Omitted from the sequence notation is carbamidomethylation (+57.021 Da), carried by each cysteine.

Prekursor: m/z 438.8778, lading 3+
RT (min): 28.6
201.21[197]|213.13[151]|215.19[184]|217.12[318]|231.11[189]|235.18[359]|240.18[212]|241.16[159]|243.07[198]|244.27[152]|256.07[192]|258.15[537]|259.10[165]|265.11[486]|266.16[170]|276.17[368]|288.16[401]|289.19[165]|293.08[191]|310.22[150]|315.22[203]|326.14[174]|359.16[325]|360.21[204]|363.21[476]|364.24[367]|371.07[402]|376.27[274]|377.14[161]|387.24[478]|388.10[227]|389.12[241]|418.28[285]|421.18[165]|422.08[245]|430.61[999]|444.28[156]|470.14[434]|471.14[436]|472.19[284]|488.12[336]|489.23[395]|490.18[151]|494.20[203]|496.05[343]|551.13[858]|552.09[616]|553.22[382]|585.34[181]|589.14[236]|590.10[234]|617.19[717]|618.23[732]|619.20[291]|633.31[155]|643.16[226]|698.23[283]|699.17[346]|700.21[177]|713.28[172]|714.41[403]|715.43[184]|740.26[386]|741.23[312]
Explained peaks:
  276.17 y2
  288.16 b2
  359.16 a3
  363.21 y3
  387.24 b3
  494.20 y4
  551.13 y5
  698.23 y6
Likeliest peptide: RMVTEFGMSEK
Confidence in the match: 0.99
Modified residues: none; Chemical formula: C55H91N15O18S2; Calculated monoisotopic mass: 1313.6108 Da; Mass error: +0.6 ppm; Explained intensity: 17%; Backbone bonds with an ion: 7 of 10; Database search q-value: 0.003; Protein match: ATP-dependent zinc metalloprotease FtsH (ftsH, P37476); Neutral mass: 1313.612 Da

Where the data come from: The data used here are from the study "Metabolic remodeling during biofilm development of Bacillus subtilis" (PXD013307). This sample is of Bacillus subtilis subsp. subtilis NCIB 3610 = ATCC 6051 = DSM 10 origin. Digestion enzyme: trypsin. Fragmentation used: HCD. Fragments were measured at unit resolution, so match them within 0.5 m/z.